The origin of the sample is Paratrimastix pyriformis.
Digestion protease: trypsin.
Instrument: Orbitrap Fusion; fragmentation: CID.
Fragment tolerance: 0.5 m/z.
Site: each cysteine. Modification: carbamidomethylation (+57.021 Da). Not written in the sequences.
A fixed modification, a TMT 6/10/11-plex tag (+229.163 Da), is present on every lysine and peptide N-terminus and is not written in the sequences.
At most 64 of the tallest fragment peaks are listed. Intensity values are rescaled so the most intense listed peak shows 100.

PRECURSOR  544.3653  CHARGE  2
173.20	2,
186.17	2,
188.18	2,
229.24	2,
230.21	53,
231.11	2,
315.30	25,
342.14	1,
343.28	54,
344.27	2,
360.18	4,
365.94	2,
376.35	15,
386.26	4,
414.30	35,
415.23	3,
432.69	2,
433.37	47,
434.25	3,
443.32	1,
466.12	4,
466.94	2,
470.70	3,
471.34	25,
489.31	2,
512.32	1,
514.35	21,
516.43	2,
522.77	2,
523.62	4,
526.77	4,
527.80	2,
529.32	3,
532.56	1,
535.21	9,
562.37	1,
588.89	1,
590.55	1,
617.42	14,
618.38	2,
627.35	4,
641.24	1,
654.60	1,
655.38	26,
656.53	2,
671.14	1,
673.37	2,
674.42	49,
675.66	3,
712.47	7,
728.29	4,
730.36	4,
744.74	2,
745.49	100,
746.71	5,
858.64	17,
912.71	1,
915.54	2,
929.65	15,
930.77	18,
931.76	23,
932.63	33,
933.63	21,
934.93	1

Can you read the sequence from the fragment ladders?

Given a precursor m/z of 544.3653 and a charge of 2+, the neutral mass equals 1086.716 Da.

y series, reading in from the C-terminus, initial value water plus a proton (19.018):
y1 376.35: +357.33 = K(+229.16)
y2 433.37: +57.02 = G
y4 617.42: +184.05 = a gap consistent with A + L/I, or P + S
y5 674.42: +57.00 = G
y6 745.49: +71.07 = A
MH+ minus the last y ion: 342.23 = L/I with the terminal +229.16

b-ion ladder, read starting at the N-terminus, from a single proton (1.007):
b1 343.28: +342.27 = L/I with the terminal +229.16
b2 414.30: +71.02 = A
b3 471.34: +57.04 = G
b5 655.38: +184.04 = a gap consistent with A + L/I, or P + S
b6 712.47: +57.09 = G
From the last b ion up to MH+ less water: 357.24 = K(+229.16)

These singly charged ions give only part of the sequence: LAG<184.04>GK. Each L may be isoleucine.

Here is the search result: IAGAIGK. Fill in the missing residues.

184.04: AI, 184.121 by calculation
The peptide's calculated mass is 1086.717 Da.

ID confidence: 95%
Ions assigned:
315.30: a1
343.28: b1
376.35: y1
386.26: a2
414.30: b2
433.37: y2
434.25: y2 isotope
443.32: a3
471.34: b3
514.35: a4
529.32: y3-NH3
535.21: p-H2O²⁺
617.42: y4
618.38: y4 isotope
655.38: b5
674.42: y5
712.47: b6
745.49: y6